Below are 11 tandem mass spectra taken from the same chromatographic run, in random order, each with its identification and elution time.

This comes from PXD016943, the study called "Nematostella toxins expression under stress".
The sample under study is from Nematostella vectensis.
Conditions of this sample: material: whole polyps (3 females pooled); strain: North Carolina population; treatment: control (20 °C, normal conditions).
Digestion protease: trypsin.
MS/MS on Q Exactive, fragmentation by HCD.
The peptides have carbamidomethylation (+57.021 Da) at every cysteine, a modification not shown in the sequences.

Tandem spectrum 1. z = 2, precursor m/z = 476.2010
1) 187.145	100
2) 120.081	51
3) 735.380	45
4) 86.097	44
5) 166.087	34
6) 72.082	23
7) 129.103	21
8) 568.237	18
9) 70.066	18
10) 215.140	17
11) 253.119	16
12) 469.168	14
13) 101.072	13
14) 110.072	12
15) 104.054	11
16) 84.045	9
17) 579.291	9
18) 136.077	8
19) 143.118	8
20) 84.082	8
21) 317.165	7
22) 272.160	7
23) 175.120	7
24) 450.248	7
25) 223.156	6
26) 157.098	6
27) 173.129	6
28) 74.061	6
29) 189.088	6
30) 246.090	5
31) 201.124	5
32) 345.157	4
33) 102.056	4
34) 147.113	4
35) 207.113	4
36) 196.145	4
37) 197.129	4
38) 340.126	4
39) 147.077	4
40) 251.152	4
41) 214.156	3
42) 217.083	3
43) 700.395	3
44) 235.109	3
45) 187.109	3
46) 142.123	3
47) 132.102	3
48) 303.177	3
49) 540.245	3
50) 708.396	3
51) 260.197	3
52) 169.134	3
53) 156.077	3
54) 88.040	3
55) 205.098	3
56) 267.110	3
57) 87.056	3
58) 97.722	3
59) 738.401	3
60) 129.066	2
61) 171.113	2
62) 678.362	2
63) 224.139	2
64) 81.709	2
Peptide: SDHEVMSF (confidence 95%)
Peak annotations:
m/z 72.08: immonium V
m/z 84.05: immonium E-H2O
m/z 88.04: immonium D
m/z 102.06: immonium E
m/z 104.05: immonium M
m/z 110.07: immonium H
m/z 120.08: immonium F
m/z 166.09: y1
m/z 235.11: y2-H2O
m/z 253.12: y2
m/z 340.13: b3
m/z 469.17: b4
m/z 540.25: a5
m/z 568.24: b5
Recorded at 67.5 min

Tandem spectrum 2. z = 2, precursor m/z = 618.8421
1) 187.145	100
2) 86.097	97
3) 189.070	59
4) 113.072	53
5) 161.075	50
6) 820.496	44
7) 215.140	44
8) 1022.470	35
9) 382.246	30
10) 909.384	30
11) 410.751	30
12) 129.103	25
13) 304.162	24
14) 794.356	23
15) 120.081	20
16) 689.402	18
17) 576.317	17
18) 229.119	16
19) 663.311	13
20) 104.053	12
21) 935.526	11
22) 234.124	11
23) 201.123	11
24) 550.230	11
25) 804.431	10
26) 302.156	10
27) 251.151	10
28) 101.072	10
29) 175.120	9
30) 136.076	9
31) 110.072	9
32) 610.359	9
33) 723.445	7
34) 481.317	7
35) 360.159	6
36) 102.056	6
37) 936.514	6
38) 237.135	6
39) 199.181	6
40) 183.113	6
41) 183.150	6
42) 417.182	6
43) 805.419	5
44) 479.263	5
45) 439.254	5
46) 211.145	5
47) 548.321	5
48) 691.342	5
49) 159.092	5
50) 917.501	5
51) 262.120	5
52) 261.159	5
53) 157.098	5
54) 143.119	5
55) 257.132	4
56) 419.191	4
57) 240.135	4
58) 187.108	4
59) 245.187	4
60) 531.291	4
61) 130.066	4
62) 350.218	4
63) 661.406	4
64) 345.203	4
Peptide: GMLDPLEVHLL (confidence 99%)
Peak annotations:
m/z 86.10: immonium L/I
m/z 102.06: immonium E
m/z 104.05: immonium M
m/z 110.07: immonium H
m/z 161.08: a2
m/z 189.07: b2
m/z 245.19: y2
m/z 302.16: b3
m/z 350.22: internal VHL
m/z 360.16: internal MLD
m/z 382.25: y3
m/z 410.75: y7++
m/z 417.18: b4
m/z 439.25: internal LDPL
m/z 479.26: internal LEVH
m/z 481.32: y4
m/z 576.32: internal PLEVH
m/z 610.36: y5
m/z 689.40: internal PLEVHL
m/z 723.45: y6
m/z 820.50: y7
m/z 935.53: y8
Recorded at 131.3 min

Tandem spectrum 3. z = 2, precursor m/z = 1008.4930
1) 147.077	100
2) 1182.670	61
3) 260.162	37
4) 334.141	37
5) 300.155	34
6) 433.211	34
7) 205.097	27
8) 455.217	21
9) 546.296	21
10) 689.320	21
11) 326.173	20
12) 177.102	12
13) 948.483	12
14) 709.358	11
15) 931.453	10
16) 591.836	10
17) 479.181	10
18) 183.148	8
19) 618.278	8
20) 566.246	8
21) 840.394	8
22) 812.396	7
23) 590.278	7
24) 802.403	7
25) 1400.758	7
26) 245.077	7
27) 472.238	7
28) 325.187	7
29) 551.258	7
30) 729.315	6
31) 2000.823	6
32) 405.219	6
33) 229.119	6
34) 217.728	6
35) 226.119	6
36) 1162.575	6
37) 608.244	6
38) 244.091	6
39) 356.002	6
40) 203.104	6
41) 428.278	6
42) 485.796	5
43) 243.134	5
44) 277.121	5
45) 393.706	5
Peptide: GFEVLYMVEPIDEYAIQ (confidence 99%)
Peak annotations:
m/z 147.08: y1
m/z 177.10: a2
m/z 205.10: b2
m/z 229.12: internal EV
m/z 243.13: y2-NH3
m/z 245.08: internal DE
m/z 260.16: y2
m/z 277.12: internal FE
m/z 326.17: internal VEP
m/z 334.14: b3
m/z 405.22: a4
m/z 433.21: b4
m/z 455.22: internal EPID
m/z 479.18: internal DEYA
m/z 546.30: b5
m/z 618.28: internal PIDEY
m/z 689.32: internal PIDEYA
m/z 709.36: b6
m/z 840.39: b7
m/z 931.45: y8-NH3
m/z 948.48: y8
Recorded at 159.6 min

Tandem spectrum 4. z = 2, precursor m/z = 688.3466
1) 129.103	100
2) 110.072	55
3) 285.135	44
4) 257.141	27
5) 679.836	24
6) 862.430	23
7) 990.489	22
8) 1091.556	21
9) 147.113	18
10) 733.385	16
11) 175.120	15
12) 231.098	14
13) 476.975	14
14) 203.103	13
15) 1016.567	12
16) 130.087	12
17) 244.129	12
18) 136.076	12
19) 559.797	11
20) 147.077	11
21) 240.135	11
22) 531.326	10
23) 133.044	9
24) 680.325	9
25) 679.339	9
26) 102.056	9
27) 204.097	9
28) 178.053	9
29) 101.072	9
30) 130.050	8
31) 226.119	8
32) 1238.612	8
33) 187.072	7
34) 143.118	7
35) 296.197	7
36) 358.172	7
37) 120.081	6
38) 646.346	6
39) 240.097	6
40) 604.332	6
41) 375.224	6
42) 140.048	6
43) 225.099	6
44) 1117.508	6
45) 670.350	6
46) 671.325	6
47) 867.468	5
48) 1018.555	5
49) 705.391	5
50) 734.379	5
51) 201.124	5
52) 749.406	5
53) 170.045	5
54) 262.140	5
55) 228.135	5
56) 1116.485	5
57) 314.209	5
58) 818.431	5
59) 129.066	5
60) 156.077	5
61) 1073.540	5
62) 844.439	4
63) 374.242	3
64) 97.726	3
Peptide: HFTTAVDTENIK (confidence 90%)
Peak annotations:
m/z 102.06: immonium E
m/z 110.07: immonium H
m/z 120.08: immonium F
m/z 129.10: y1-H2O
m/z 130.09: y1-NH3
m/z 147.11: y1
m/z 257.14: a2
m/z 285.14: b2
m/z 374.24: y3
m/z 604.33: y5
m/z 679.34: precursor-H2O++
m/z 679.84: precursor-NH3++
m/z 818.43: y7
m/z 1073.54: y10-H2O
m/z 1091.56: y10
m/z 1116.49: b10
m/z 1238.61: y11
Recorded at 44.2 min

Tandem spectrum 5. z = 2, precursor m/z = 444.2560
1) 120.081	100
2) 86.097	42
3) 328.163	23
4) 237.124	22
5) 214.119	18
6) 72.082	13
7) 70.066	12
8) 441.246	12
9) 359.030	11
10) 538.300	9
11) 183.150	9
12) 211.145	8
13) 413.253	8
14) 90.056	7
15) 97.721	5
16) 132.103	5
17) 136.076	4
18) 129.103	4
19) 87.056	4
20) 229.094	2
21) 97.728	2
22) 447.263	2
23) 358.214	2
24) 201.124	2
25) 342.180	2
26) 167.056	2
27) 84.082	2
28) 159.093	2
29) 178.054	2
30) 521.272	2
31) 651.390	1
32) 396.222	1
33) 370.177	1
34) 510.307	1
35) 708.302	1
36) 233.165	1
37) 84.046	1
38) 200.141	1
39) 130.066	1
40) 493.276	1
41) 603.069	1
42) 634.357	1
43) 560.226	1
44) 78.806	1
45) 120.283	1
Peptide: VNNIPIFA (confidence 98%)
Peak annotations:
m/z 70.07: immonium P
m/z 72.08: immonium V
m/z 86.10: immonium L/I
m/z 87.06: immonium N
m/z 90.06: y1
m/z 120.08: immonium F
m/z 183.15: internal IP-CO
m/z 211.15: internal IP
m/z 214.12: b2
m/z 229.09: internal NN
m/z 237.12: y2
m/z 328.16: b3
m/z 342.18: internal NNI
m/z 358.21: internal PIF
m/z 413.25: a4
m/z 441.25: b4
m/z 447.26: y4
m/z 510.31: a5
m/z 521.27: b5-NH3
m/z 538.30: b5
m/z 634.36: b6-NH3
m/z 651.39: b6
Recorded at 109.3 min

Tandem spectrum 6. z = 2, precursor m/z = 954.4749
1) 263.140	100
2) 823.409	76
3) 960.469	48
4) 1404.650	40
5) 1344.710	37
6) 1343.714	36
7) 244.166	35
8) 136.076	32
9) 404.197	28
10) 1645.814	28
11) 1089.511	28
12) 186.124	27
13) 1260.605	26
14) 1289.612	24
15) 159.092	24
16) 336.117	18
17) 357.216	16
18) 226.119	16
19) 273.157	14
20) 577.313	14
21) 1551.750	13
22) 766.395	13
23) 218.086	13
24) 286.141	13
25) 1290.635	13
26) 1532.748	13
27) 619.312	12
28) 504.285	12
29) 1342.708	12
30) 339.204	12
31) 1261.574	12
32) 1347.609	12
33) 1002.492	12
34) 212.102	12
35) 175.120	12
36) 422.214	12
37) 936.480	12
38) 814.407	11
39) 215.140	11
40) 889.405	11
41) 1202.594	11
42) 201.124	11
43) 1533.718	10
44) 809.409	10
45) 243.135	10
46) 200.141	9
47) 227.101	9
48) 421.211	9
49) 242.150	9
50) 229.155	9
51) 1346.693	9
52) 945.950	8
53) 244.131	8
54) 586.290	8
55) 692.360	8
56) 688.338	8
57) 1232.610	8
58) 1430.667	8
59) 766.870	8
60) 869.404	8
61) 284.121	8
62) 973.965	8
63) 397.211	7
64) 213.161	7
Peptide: DKLFDSIEPNTMLCPK (confidence 99%)
Peak annotations:
m/z 226.12: b2-H2O
m/z 227.10: b2-NH3
m/z 244.13: b2
m/z 244.17: y2
m/z 339.20: b3-H2O
m/z 357.22: b3
m/z 404.20: y3
m/z 504.29: b4
m/z 619.31: b5
m/z 688.34: b6-H2O
m/z 945.95: precursor-NH3++
m/z 960.47: y8
m/z 1089.51: y9
m/z 1202.59: y10
m/z 1260.61: b11
m/z 1289.61: y11
m/z 1404.65: y12
m/z 1533.72: y13-H2O
Recorded at 103.6 min

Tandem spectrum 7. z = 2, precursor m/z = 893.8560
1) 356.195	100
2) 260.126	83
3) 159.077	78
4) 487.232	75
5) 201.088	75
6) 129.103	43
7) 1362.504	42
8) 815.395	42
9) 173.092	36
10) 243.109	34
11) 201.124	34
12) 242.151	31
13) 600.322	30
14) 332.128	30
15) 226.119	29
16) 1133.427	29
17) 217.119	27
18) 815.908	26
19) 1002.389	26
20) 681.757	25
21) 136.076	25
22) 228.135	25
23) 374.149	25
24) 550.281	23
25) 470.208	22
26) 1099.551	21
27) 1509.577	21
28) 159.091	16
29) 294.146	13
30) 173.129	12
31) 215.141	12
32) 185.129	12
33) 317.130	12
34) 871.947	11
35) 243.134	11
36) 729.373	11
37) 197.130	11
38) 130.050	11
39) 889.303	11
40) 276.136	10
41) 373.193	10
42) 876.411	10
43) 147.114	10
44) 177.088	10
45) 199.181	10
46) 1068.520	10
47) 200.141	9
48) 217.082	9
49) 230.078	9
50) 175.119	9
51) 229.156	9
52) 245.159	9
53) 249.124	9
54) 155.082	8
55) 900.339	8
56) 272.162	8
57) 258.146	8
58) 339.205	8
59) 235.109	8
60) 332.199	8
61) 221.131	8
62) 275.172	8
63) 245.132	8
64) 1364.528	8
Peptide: AEMMCEHLMNDFTGT (confidence 99%)
Peak annotations:
m/z 159.08: y2-H2O
m/z 173.09: a2
m/z 177.09: y2
m/z 201.09: b2
m/z 260.13: y3-H2O
m/z 332.13: b3
m/z 681.76: b11++
m/z 889.30: b7
m/z 1002.39: b8
m/z 1133.43: b9
m/z 1362.50: b11
m/z 1509.58: b12
Recorded at 104.6 min

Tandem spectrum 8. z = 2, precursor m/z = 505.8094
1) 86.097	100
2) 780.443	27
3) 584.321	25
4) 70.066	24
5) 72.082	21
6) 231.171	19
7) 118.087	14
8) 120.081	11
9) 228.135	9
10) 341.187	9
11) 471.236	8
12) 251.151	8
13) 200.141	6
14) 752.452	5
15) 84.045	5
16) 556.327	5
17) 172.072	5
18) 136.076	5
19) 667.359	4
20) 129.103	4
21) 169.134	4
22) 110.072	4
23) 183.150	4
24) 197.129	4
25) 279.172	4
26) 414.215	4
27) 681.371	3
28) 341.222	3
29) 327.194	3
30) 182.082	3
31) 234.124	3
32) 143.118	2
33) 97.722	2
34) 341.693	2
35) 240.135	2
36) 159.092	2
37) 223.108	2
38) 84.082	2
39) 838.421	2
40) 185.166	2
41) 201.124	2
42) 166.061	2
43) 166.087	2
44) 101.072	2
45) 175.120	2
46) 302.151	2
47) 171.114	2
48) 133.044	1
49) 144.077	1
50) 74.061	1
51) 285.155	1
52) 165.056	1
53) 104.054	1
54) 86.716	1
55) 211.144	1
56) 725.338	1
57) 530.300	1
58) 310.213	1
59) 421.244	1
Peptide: IHYGLPVLV (confidence 99%)
Peak annotations:
m/z 70.07: immonium P
m/z 72.08: immonium V
m/z 86.10: immonium L/I
m/z 110.07: immonium H
m/z 118.09: y1
m/z 136.08: immonium Y
m/z 143.12: internal GL-CO
m/z 169.13: internal PV-CO
m/z 171.11: internal GL
m/z 183.15: internal LP-CO
m/z 197.13: internal PV
m/z 211.14: internal LP
m/z 231.17: y2
m/z 251.15: b2
m/z 310.21: internal LPV
m/z 341.19: b6++
m/z 414.22: b3
m/z 471.24: b4
m/z 556.33: a5
m/z 584.32: b5
m/z 681.37: b6
m/z 752.45: a7
m/z 780.44: b7
Recorded at 106.4 min

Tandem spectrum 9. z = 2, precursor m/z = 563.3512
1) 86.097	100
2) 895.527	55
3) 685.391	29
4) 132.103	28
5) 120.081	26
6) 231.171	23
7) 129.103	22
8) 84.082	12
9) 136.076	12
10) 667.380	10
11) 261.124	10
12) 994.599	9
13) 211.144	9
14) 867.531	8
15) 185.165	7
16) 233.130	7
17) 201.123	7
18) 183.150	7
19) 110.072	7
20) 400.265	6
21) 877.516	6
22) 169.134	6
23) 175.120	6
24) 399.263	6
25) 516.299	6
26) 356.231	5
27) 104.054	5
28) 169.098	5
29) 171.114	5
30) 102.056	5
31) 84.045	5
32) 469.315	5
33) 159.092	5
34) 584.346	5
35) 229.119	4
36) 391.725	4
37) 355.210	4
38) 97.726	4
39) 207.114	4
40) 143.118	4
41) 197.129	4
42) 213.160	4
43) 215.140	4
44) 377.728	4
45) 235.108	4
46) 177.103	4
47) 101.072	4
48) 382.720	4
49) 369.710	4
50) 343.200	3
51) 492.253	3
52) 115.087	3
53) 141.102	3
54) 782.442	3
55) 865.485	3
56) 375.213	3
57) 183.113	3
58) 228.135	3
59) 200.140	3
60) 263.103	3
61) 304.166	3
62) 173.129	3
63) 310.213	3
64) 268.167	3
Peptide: KAGVIDTPLVI (confidence 99%)
Peak annotations:
m/z 84.08: immonium K-NH3
m/z 86.10: immonium L/I
m/z 132.10: y1
m/z 183.11: b2-NH3
m/z 183.15: internal PL-CO
m/z 200.14: b2
m/z 201.12: internal ID-CO
m/z 211.14: internal PL
m/z 213.16: y2-H2O
m/z 228.14: internal AGV
m/z 229.12: internal ID
m/z 231.17: y2
m/z 310.21: internal PLV
m/z 343.20: b7++
m/z 356.23: b4
m/z 382.72: b8-H2O++
m/z 391.73: b8++
m/z 469.32: b5
m/z 584.35: b6
m/z 667.38: b7-H2O
m/z 685.39: b7
m/z 782.44: b8
m/z 867.53: a9
m/z 877.52: b9-H2O
m/z 895.53: b9
m/z 994.60: b10
Recorded at 98.6 min

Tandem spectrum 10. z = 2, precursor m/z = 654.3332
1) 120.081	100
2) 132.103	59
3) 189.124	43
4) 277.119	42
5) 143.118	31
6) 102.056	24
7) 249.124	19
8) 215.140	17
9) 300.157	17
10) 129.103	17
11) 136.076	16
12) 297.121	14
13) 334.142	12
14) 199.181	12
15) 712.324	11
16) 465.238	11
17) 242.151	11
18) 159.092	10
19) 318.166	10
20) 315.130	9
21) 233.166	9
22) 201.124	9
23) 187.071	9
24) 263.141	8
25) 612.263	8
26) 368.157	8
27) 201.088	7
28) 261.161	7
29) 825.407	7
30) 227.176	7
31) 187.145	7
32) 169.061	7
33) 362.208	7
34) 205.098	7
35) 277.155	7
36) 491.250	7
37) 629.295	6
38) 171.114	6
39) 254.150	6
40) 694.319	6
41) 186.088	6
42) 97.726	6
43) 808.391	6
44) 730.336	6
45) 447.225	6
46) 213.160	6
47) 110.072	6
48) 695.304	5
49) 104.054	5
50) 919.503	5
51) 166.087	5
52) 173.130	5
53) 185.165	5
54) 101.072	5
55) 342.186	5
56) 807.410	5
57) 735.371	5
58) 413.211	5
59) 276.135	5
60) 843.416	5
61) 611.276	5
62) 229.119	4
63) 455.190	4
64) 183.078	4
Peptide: EANASGVTLFEGL (confidence 99%)
Peak annotations:
m/z 102.06: a1
m/z 120.08: immonium F
m/z 132.10: y1
m/z 169.06: internal EG-H2O
m/z 171.11: y2-H2O
m/z 173.13: internal VT-CO
m/z 183.08: b2-H2O
m/z 186.09: internal AN
m/z 187.07: internal EG
m/z 187.15: internal TL-CO
m/z 189.12: y2
m/z 201.09: b2
m/z 201.12: internal VT
m/z 215.14: internal TL
m/z 233.17: internal LF-CO
m/z 249.12: internal FE-CO
m/z 261.16: internal LF
m/z 277.12: internal FE
m/z 297.12: b3-H2O
m/z 300.16: y3-H2O
m/z 315.13: b3
m/z 318.17: y3
m/z 334.14: internal FEG
m/z 362.21: internal TLF
m/z 368.16: b4-H2O
m/z 447.23: y4-H2O
m/z 455.19: b5-H2O
m/z 465.24: y4
m/z 491.25: internal TLFE
m/z 611.28: b7-H2O
m/z 612.26: b7-NH3
m/z 629.30: b7
m/z 712.32: b8-H2O
m/z 730.34: b8
m/z 825.41: b9-H2O
m/z 843.42: b9
Recorded at 129.6 min

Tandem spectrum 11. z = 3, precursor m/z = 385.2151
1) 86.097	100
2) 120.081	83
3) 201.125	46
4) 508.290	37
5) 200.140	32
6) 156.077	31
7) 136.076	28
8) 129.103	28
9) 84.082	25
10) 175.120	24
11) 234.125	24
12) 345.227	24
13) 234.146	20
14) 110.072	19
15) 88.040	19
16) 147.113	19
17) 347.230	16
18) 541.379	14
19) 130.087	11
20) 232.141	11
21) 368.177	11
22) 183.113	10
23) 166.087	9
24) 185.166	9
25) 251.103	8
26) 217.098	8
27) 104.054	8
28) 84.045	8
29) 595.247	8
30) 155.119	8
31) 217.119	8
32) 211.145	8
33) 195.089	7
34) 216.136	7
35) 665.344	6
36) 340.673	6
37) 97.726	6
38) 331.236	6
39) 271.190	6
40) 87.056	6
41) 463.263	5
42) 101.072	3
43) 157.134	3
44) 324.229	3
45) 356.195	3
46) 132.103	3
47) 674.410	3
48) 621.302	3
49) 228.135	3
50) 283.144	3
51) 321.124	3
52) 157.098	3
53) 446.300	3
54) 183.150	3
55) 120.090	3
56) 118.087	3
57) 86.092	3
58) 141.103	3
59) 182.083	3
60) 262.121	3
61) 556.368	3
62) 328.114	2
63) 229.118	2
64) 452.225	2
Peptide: DINHDLVLSK (confidence 99%)
Peak annotations:
m/z 84.08: immonium K-NH3
m/z 86.10: immonium L/I
m/z 87.06: immonium N
m/z 88.04: a1
m/z 110.07: immonium H
m/z 129.10: y1-H2O
m/z 130.09: y1-NH3
m/z 147.11: y1
m/z 201.13: a2
m/z 216.14: y2-H2O
m/z 217.12: y2-NH3
m/z 229.12: b2
m/z 234.15: y2
m/z 271.19: y5-H2O++
m/z 347.23: y3
m/z 446.30: y4
m/z 452.23: b8-NH3++
m/z 463.26: y8++
m/z 541.38: y5-H2O
m/z 595.25: b5
m/z 674.41: y6
Recorded at 53.3 min